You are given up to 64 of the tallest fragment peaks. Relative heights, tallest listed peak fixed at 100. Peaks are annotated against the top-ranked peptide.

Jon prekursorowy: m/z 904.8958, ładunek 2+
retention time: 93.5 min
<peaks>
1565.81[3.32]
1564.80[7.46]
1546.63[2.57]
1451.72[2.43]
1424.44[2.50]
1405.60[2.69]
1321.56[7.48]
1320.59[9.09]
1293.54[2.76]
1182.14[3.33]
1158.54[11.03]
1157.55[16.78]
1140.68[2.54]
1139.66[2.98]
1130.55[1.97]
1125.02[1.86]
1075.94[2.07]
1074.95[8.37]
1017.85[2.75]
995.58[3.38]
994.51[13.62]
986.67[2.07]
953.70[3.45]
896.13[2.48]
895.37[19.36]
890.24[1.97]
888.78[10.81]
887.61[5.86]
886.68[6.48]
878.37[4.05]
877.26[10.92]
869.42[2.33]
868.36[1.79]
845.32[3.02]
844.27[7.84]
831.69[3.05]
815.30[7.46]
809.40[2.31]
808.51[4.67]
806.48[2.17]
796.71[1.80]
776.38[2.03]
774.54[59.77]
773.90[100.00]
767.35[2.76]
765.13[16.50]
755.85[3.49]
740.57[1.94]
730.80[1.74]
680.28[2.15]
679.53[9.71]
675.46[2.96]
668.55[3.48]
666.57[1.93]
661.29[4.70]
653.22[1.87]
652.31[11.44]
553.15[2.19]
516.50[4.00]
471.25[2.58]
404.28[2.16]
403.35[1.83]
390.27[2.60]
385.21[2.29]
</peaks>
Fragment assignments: 385.21 -> y3, 471.25 -> b4-H2O, 652.31 -> b5, 653.22 -> b5 M+1, 679.53 -> y5, 765.13 -> y12-H2O++, 773.90 -> y12++, 808.51 -> y6, 809.40 -> y6 M+1, 815.30 -> b6, 877.26 -> y7-H2O, 895.37 -> y7, 994.51 -> y8, 995.58 -> y8 M+1, 1130.55 -> b9, 1139.66 -> y9-H2O, 1157.55 -> y9, 1158.54 -> y9 M+1, 1293.54 -> b10, 1320.59 -> y10, 1321.56 -> y10 M+1, 1424.44 -> b11, 1546.63 -> y12
Best match: FDPEYYVSEYMTHK
Est. probability: 0.99
Mass error: +0.4 ppm; Intensity explained: 57%; Bond coverage: 9 of 13; Source protein: Protein SHQ1 (SHQ1, P40486); Residues: 216-229; Observed mass: 1807.777 Da

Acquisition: Species of origin: Saccharomyces cerevisiae. Experimental condition: material: mother cells; treatment: alpha-factor synchronization; time: one cell cycle after G1 release; fraction: fraction 5. The protease used was trypsin. Data were collected on LTQ Orbitrap. Fragment tolerance: 0.5 m/z.